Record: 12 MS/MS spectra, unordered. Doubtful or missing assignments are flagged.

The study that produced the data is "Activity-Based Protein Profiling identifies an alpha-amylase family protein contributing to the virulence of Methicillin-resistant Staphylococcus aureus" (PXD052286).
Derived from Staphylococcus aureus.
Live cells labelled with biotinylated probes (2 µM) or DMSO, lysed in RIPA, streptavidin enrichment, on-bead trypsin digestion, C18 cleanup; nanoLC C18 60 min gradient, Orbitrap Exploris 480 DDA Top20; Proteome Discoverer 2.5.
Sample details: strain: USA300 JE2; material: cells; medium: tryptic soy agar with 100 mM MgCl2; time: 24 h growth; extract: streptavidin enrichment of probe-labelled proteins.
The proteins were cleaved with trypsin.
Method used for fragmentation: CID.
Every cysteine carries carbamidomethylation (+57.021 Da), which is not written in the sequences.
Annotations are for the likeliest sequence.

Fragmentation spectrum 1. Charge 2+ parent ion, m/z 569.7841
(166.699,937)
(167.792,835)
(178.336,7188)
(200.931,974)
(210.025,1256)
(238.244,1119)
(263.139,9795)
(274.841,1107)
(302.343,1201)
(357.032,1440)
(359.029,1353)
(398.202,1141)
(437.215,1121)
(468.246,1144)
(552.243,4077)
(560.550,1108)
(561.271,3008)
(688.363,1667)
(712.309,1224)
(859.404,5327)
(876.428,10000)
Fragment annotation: 263.139 -> y(2) +PF | 712.309 -> y(6) | 688.363 -> b(6) | 876.428 -> b(8) +GM | 859.404 -> b(8)-NH3 | 561.271 -> prec-NH3++
Leading candidate: ELLANFGMPF - moderate

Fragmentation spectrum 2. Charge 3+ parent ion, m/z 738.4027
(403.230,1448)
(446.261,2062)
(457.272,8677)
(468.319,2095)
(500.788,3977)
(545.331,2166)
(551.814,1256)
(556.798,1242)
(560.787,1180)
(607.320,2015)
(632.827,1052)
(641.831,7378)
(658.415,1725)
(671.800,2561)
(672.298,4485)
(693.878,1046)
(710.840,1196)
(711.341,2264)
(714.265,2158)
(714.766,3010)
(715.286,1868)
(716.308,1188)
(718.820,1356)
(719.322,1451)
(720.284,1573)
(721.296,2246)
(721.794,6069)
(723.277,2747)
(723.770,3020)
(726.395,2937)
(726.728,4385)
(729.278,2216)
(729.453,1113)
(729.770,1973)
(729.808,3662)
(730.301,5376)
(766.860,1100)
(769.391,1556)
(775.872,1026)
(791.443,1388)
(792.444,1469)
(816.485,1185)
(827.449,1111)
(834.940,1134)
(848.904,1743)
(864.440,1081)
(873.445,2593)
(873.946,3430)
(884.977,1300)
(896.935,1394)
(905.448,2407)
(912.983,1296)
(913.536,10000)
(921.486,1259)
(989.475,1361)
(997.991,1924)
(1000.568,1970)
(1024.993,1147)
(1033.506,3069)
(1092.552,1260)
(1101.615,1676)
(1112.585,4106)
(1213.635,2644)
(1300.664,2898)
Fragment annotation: 446.261 -> y(4) | 545.331 -> y(5) +V | 658.415 -> y(6) +I | 729.453 -> y(7) +A | 816.485 -> y(8) +S | 913.536 -> y(9) +P | 457.272 -> y(9)++ | 1000.568 -> y(10) +S | 500.788 -> y(10)++ | 1101.615 -> y(11) +T | 693.878 -> y(14)++ +N[+0.9840]GI | 873.445 -> y(17)++ +TEE | 468.319 -> b(5) | 827.449 -> b(8) +TEE | 1112.585 -> b(11) +N[+0.9840]GI | 1213.635 -> b(12) +T | 1300.664 -> b(13) +S | 864.440 -> y(17)-H2O++ | 873.946 -> y(17)++ M+1
Leading candidate: ALGLITEEN[+0.9840]GITSPSAIVGLEK - strong

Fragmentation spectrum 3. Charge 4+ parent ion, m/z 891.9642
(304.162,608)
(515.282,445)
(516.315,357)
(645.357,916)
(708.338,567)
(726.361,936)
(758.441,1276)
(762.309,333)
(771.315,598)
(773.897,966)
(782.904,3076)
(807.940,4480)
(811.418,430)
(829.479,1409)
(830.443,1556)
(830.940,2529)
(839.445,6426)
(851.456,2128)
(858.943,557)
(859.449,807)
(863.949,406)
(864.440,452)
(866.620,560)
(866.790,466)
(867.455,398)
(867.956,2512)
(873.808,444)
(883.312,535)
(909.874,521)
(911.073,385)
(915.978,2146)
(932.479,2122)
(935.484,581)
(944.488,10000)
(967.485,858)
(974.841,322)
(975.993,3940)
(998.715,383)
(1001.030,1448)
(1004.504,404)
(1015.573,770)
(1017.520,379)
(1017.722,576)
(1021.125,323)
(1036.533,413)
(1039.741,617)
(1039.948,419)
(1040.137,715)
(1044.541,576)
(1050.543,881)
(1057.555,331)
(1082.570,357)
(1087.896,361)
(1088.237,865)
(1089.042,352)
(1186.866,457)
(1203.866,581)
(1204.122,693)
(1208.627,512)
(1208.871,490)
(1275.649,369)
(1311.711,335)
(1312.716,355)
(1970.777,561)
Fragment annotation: 304.162 -> y(2) +ER | 516.315 -> y(4) +VL | 645.357 -> y(5) +E | 758.441 -> y(6) +L | 829.479 -> y(7) +A | 1015.573 -> y(9) +SV | 807.940 -> y(16)++ | 851.456 -> y(17)++ +S | 915.978 -> y(18)++ +E | 944.488 -> y(19)++ +G | 1001.030 -> y(20)++ +L | 726.361 -> b(14)++ | 782.904 -> b(15)++ +L | 839.445 -> b(16)++ +L | 867.956 -> b(17)++ +G | 932.479 -> b(18)++ +E | 975.993 -> b(19)++ +S | 1275.649 -> b(26)++ | 935.484 -> y(19)-H2O++ | 773.897 -> b(15)-H2O++ | 830.443 -> b(16)-H2O++ | 830.940 -> b(16)-NH3++ | 858.943 -> b(17)-H2O++ | 859.449 -> b(17)-NH3++ | 967.485 -> b(19)-NH3++
Leading candidate: GTEVVNSQDHTVIALLGESPGASTSVSVALEVLER - strong

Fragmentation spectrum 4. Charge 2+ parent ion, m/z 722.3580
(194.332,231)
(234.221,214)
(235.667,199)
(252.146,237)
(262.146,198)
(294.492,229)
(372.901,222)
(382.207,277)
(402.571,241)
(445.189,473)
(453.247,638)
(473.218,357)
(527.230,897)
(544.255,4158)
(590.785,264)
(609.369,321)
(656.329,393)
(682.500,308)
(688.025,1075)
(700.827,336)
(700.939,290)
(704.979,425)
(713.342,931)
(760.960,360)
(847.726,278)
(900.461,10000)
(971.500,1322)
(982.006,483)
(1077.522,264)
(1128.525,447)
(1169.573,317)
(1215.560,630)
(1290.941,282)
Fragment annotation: 900.461 -> y(8) | 971.500 -> y(9) +A | 473.218 -> b(4) | 544.255 -> b(5) +A | 1128.525 -> b(10) | 1215.560 -> b(11) +S | 527.230 -> b(5)-NH3 | 445.189 -> internal NCVA
Leading candidate: VNCVAPGPFWSPL - moderate

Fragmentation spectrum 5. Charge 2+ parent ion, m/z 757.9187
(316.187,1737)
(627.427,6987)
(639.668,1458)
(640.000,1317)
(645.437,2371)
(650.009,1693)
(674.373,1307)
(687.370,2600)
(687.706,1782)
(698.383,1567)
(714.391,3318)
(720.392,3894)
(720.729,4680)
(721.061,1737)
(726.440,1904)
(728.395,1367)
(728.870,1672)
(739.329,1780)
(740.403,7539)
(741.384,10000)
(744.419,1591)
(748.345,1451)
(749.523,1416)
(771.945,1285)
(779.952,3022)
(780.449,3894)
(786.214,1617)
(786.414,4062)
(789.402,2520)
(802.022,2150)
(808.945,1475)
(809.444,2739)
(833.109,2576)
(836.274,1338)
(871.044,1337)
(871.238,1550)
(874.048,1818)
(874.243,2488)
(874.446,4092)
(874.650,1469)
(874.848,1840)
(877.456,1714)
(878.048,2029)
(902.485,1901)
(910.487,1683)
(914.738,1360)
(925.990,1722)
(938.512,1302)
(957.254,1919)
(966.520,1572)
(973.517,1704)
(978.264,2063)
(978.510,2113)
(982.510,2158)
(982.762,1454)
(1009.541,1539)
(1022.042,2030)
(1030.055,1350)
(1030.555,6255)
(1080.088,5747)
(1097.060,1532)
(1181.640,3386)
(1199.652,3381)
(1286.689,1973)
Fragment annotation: 316.187 -> y(3) +SPL | 674.373 -> y(7) | 789.402 -> y(8) +D | 902.485 -> y(9) +L | 973.517 -> y(10) +A | 726.440 -> b(7) | 1199.652 -> b(12) | 1286.689 -> b(13) +S | 1181.640 -> b(12)-H2O
Leading candidate: VVTELALDTGTVSPL - strong

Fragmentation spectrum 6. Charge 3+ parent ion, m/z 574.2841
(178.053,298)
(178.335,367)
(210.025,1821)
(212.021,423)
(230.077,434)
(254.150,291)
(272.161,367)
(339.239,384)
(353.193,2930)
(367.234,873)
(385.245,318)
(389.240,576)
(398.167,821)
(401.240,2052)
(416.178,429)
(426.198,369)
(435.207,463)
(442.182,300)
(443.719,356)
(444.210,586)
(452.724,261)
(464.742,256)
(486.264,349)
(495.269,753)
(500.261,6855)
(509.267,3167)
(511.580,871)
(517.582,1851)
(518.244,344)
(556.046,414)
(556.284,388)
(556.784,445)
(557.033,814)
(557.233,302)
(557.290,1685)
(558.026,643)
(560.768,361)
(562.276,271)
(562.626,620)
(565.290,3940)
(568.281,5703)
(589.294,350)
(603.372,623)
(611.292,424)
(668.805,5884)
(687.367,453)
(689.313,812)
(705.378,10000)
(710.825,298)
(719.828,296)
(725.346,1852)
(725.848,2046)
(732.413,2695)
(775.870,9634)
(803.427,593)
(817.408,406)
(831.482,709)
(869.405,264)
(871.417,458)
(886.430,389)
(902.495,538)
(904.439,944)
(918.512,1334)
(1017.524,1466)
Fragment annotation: 560.768 -> y(9)++ | 611.292 -> y(10)++ +T | 668.805 -> y(11)++ +N[+0.9840] | 725.346 -> y(12)++ +I | 775.870 -> y(13)++ +T | 517.582 -> y(13)+++ | 272.161 -> b(3) +GIT | 385.245 -> b(4) +I | 254.150 -> b(3)-H2O | 367.234 -> b(4)-H2O | 568.281 -> prec-H2O+++ | 725.848 -> y(12)++ M+1
Leading candidate: GITIN[+0.9840]TSHIEYQTDK - moderate

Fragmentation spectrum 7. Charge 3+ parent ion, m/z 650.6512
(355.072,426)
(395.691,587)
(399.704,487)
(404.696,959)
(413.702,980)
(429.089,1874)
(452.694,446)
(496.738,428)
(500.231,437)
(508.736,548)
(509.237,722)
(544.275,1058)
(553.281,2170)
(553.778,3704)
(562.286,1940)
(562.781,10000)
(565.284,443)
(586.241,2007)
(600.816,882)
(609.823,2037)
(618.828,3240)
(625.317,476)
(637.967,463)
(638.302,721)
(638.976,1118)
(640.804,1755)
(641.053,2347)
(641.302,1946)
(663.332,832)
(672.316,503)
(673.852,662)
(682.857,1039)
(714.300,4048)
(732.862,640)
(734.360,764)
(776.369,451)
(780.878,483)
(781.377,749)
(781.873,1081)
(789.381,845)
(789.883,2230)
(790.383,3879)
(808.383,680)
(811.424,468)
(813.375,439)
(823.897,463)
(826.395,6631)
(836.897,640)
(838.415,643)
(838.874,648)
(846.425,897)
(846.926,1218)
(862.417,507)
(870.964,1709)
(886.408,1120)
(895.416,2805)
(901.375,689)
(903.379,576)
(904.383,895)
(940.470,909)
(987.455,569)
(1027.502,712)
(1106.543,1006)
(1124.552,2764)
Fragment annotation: 734.360 -> y(6) | 862.417 -> y(7) +Q | 987.455 -> b(10)
Leading candidate: SGPFANQVGEVQEIETDK at M+2 - weak

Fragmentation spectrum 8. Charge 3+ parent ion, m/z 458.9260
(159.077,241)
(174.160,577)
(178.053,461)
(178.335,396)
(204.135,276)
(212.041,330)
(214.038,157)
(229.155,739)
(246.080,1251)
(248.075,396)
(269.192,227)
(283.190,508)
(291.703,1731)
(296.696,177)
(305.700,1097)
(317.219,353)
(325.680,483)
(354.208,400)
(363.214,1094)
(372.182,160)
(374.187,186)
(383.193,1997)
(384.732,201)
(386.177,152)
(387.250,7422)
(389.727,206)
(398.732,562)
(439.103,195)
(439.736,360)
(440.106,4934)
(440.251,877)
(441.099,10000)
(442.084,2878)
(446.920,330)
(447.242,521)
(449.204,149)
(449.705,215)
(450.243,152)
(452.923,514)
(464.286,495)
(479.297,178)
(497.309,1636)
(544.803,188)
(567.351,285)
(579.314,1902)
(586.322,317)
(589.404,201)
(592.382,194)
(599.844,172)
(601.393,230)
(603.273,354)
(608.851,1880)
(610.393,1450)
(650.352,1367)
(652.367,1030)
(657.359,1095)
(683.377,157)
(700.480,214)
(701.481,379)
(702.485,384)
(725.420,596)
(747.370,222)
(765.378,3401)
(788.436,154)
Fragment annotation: 204.135 -> y(2) +GK | 317.219 -> y(3) +I | 464.286 -> y(4) +F | 579.314 -> y(5) +D | 650.352 -> y(6) +A | 325.680 -> y(6)++ | 765.378 -> y(7) +D | 383.193 -> y(7)++ | 439.736 -> y(8)++ +I | 544.803 -> y(10)++ +PL | 608.851 -> y(11)++ +K | 652.367 -> y(12)++ +S | 159.077 -> b(2) +AS | 497.309 -> b(5) +KPL | 610.393 -> b(6) +I | 305.700 -> b(6)++ | 725.420 -> b(7) +D | 363.214 -> b(7)++ | 398.732 -> b(8)++ +A | 586.322 -> b(11)++ +DFI | 747.370 -> y(7)-H2O | 374.187 -> y(7)-H2O++ | 599.844 -> y(11)-H2O++ | 479.297 -> b(5)-H2O | 592.382 -> b(6)-H2O | 296.696 -> b(6)-H2O++ | 354.208 -> b(7)-H2O++ | 389.727 -> b(8)-H2O++ | 447.242 -> b(9)-H2O++ | 452.923 -> prec-H2O+++
Leading candidate: ASKPLIDADFIGK - very strong

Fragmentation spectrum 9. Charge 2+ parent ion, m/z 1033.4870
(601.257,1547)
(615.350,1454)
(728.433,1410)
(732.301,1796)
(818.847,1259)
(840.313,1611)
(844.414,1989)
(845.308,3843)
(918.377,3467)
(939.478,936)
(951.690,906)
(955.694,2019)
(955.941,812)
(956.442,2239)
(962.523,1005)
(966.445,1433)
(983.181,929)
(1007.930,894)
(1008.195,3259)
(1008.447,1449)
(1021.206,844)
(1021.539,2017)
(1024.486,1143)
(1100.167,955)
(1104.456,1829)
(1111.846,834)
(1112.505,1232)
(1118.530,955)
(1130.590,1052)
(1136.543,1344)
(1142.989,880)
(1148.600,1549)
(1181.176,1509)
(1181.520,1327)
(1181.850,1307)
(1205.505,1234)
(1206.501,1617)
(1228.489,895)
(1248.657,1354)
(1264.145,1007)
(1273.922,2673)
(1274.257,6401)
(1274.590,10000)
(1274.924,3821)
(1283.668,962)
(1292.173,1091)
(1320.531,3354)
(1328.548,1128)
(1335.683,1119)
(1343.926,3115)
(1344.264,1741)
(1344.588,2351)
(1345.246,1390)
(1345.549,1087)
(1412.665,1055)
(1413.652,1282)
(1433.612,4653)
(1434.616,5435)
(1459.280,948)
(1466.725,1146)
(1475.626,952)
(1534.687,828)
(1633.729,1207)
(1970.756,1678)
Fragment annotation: 601.257 -> y(6) | 732.301 -> y(7) +M | 918.377 -> y(8) +W | 1104.456 -> y(9) +W | 1205.505 -> y(10) +T | 1320.531 -> y(11) +D | 1433.612 -> y(12) +L | 1633.729 -> y(14) +TV | 962.523 -> b(9) | 1148.600 -> b(10) +W | 615.350 -> b(6)-H2O | 728.433 -> b(7)-H2O | 1130.590 -> b(10)-H2O | 1024.486 -> prec-H2O++ | 1206.501 -> y(10) M+1 | 1434.616 -> y(12) M+1
Leading candidate: VYGLTVLDTWWMTETGGH - strong

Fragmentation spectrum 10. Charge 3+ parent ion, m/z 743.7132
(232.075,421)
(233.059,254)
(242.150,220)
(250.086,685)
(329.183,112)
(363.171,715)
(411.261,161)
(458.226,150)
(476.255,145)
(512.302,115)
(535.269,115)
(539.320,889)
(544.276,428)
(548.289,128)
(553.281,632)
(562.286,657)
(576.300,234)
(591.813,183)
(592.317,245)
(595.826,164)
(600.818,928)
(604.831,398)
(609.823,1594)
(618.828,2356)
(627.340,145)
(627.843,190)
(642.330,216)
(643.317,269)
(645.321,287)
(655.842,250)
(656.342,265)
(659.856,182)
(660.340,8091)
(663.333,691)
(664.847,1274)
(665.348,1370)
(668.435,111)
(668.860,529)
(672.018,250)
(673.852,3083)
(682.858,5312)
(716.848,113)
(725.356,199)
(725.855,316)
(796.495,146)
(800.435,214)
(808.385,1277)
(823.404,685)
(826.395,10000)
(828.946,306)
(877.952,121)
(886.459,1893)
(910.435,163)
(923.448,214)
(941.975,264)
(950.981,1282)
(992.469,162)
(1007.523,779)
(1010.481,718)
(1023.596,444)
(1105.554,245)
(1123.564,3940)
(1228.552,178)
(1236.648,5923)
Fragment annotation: 1023.596 -> y(10) | 512.302 -> y(10)++ | 800.435 -> y(15)++ | 828.946 -> y(16)++ +G | 886.459 -> y(17)++ +N[+0.9840] | 950.981 -> y(18)++ +E | 1007.523 -> y(19)++ +L | 672.018 -> y(19)+++ | 329.183 -> b(3) +TNL | 458.226 -> b(4) +E | 877.952 -> y(17)-NH3++ | 941.975 -> y(18)-H2O++
Leading candidate: TNLEN[+0.9840]GNPEVHPGPTLLNVGR - moderate

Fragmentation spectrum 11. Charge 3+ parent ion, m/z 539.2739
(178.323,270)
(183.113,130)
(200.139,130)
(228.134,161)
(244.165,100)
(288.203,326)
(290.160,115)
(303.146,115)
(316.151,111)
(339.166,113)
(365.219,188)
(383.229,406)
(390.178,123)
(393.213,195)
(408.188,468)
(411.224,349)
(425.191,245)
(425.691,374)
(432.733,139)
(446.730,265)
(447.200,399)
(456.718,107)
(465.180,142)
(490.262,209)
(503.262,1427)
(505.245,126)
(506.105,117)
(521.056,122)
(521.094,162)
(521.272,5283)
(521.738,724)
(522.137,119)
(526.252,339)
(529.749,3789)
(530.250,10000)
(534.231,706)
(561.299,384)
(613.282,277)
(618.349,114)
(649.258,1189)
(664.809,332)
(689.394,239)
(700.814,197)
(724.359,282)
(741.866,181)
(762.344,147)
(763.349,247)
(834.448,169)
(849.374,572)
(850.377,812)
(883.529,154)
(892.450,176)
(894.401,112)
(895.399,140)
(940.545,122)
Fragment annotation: 288.203 -> y(2) +LR | 490.262 -> y(4) +SD | 561.299 -> y(5) +A | 724.359 -> y(6) +Y | 892.450 -> b(9) | 446.730 -> b(9)++ | 664.809 -> b(13)++
Leading candidate: PSTLHGAEVYASDLR - weak

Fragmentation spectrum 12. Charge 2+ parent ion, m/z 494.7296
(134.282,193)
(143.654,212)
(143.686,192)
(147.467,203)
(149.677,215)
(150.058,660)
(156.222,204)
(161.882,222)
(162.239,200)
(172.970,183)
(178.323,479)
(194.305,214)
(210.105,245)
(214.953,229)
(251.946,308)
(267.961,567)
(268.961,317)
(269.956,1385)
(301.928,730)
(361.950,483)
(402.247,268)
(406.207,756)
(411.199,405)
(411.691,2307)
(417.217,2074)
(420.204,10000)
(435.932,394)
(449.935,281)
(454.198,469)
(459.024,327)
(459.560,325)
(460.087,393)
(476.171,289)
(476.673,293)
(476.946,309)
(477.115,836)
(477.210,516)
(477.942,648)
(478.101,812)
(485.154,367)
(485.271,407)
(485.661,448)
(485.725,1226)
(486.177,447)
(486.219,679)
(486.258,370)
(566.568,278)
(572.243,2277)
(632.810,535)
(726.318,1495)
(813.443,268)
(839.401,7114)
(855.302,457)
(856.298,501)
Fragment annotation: 150.058 -> y(1) +M | 417.217 -> y(4) +PGI | 572.243 -> b(5) | 726.318 -> b(7) +PG | 839.401 -> b(8) +I | 420.204 -> b(8)++ | 411.199 -> b(8)-H2O++ | 411.691 -> b(8)-NH3++ | 485.725 -> prec-H2O++ | 486.219 -> prec-NH3++
Leading candidate: GREDNPGIM - very weak